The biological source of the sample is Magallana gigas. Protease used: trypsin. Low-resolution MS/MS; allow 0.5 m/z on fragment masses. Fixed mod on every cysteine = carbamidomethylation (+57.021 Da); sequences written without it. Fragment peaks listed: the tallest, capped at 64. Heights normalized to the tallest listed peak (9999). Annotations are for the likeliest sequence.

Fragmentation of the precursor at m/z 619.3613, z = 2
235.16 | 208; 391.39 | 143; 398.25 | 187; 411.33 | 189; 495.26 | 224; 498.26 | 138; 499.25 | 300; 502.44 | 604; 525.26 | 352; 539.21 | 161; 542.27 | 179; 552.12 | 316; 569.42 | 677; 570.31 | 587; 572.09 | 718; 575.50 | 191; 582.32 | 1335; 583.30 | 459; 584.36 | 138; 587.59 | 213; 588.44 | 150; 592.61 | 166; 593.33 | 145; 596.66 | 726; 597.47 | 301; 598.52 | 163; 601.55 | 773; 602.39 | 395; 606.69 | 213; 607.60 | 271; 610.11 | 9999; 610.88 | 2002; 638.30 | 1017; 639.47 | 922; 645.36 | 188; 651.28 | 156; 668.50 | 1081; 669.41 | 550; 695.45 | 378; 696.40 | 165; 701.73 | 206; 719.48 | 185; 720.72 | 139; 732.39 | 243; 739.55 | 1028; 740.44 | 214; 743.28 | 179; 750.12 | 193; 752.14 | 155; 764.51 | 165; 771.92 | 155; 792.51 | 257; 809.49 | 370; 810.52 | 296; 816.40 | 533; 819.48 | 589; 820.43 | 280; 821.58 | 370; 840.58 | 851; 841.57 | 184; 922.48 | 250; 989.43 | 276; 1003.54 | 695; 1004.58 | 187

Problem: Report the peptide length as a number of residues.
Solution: Residue count: 11.

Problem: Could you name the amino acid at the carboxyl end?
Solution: K (lysine).

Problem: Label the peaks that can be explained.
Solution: 569.42 [y5], 668.50 [y6 +V], 739.55 [y7 +A], 840.58 [y8 +T], 502.44 [y9++ +Y], 235.16 [b2 +YA], 499.25 [b4 +YT], 570.31 [b5 +A], 610.11 [parent-H2O++], 740.44 [y7 isotope], 841.57 [y8 isotope]

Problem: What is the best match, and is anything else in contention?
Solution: YAYTAVPVLIK
Confidence: 99%

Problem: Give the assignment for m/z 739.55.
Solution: mz=739.55; ion=y7; description=the last 7 residues (AVPVLIK), charge 1+

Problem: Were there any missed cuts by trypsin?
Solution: No, none.

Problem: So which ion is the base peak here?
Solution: Identity of m/z 610.11: parent-H2O++ - the whole peptide after loss of water.

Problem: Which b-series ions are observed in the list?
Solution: b2, b4 and b5.